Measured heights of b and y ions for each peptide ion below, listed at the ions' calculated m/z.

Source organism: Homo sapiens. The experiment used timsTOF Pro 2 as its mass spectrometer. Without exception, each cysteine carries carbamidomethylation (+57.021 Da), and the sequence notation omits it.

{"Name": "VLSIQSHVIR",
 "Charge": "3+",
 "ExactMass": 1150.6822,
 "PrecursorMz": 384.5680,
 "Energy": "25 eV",
 "moz": [939.537, 852.505, 765.425, 739.421, 611.362, 526.814, 524.330, 470.272, 387.271, 370.214, 262.669],
 "y": [352, 296, 209, 999, 560, 775, 464, 764, 912, 673, 724],
 "ann": ["y8", "y7", "b7", "y6", "y5", "y9^2", "y4", "y8^2", "y3", "y6^2", "y4^2"]}

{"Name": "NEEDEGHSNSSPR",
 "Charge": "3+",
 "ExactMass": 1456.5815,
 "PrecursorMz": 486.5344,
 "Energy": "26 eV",
 "moz": [841.391, 784.370, 672.277, 647.311, 607.755, 560.279, 543.234, 485.720, 446.236, 421.199, 392.688, 359.204],
 "y": [463, 378, 621, 548, 548, 901, 938, 889, 597, 999, 731, 518],
 "ann": ["y8", "y7", "y12^2", "y6", "y11^2", "y5", "y10^2", "y9^2", "y4", "y8^2", "y7^2", "y3"]}

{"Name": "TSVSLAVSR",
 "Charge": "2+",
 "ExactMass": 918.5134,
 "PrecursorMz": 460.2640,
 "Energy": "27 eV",
 "moz": [731.441, 632.373, 545.341, 432.257, 262.151],
 "y": [631, 999, 587, 731, 737],
 "ann": ["y7", "y6", "y5", "y4", "y2"]}

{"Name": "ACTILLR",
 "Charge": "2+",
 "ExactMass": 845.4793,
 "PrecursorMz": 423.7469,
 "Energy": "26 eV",
 "moz": [775.449, 615.419, 514.371, 401.287, 288.203],
 "y": [425, 992, 879, 708, 999],
 "ann": ["y6", "y5", "y4", "y3", "y2"]}

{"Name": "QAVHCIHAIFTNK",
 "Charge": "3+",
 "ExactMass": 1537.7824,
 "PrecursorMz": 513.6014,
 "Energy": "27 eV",
 "moz": [1103.567, 830.452, 696.846, 693.393, 670.351, 622.356, 620.816, 596.261, 589.300, 552.287, 515.766, 509.272, 415.730, 261.156],
 "y": [699, 593, 699, 466, 926, 726, 819, 400, 819, 826, 999, 733, 939, 952],
 "ann": ["y9", "y7", "b12^2", "y6", "y11^2", "y5", "y10^2", "b5", "b10^2", "y9^2", "b9^2", "y4", "y7^2", "y2"]}